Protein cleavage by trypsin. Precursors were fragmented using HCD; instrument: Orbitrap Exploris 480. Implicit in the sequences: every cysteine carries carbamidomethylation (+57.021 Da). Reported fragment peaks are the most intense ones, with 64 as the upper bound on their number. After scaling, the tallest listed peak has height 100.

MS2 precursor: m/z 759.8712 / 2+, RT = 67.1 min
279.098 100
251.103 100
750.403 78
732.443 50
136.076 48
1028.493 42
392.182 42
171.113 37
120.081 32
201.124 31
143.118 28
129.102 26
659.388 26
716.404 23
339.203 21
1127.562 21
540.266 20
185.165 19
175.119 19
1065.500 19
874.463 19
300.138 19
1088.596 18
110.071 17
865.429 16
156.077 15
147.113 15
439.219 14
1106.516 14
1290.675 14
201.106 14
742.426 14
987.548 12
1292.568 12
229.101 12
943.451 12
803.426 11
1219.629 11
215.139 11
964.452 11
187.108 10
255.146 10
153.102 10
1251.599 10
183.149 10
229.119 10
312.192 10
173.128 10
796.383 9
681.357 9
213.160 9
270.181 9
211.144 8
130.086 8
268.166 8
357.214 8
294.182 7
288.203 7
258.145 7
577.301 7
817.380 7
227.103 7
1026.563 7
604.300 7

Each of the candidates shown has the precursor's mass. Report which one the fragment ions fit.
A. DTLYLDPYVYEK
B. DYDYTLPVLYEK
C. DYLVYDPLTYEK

DYLVYDPLTYEK, labeled C. A count of matched b and y ions gives 2 for A, 3 for B and 9 for C.

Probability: 0.99
Annotated peaks: [(129.102, "y1-H2O"), (130.086, "y1-NH3"), (136.076, "imm. Y"), (147.113, "y1"), (183.149, "int PL-CO"), (185.165, "int LV-CO"), (211.144, "int PL"), (213.160, "int LV"), (215.139, "int LT"), (251.103, "a2"), (258.145, "y2-H2O"), (279.098, "b2"), (294.182, "int PLT-H2O"), (312.192, "int PLT"), (392.182, "b3"), (439.219, "y3"), (540.266, "y4"), (604.300, "int PLTYE"), (750.403, "y6"), (865.429, "y7"), (1028.493, "y8"), (1127.562, "y9")]
Likely co-fragmented peptide: DIGEYFDYETLR/2 at m/z 760.85, with y1 175.119, b2 229.119, y2 288.203, y5 681.357, y6 796.383, y7 943.451, y8 1106.516